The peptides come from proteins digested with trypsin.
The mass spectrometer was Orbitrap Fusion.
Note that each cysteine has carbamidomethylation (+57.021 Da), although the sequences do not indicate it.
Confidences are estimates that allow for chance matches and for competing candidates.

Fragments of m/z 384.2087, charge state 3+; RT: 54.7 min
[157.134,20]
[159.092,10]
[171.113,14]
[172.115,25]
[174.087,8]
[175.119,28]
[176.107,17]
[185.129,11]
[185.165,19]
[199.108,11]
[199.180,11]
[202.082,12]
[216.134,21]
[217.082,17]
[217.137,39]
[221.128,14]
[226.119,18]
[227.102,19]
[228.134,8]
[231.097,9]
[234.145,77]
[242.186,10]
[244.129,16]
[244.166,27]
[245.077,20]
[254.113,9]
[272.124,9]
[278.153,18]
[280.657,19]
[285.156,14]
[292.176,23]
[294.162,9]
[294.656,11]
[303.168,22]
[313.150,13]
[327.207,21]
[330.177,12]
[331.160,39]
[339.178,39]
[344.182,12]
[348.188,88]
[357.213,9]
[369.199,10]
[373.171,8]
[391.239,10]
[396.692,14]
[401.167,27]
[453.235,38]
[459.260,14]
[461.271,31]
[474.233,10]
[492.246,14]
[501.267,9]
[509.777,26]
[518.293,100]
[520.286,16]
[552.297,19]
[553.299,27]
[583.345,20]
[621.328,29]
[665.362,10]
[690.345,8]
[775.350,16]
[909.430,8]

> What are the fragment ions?
y2-H2O 216.134 | y2 234.145 | b2 242.186 | int GLN 285.156 | y3-H2O 330.177 | y3-NH3 331.160 | y3 348.188 | b3 357.213 | int KDE 373.171 | y4 461.271 | y5-NH3 501.267 | y5 518.293 | y6 665.362 | b6 690.345 | y8 909.430

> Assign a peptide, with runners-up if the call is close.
{"LKDEFGLNSK": "95%", "LKEDFGLNSK": "5%"}
Different peptides fit this precursor.

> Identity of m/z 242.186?
You are looking at b2 at m/z 242.186, which corresponds to the first 2 residues (LK), charge 1+.

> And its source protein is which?
Ribosomal silencing factor RsfS (rsfS, Q5LX03, Ruegeria pomeroyi), residues 73 to 82.

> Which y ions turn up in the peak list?
y2, y3, y4, y5, y6 and y8.

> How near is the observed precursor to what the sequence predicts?
Computed m/z 384.2083, giving +1.1 ppm error.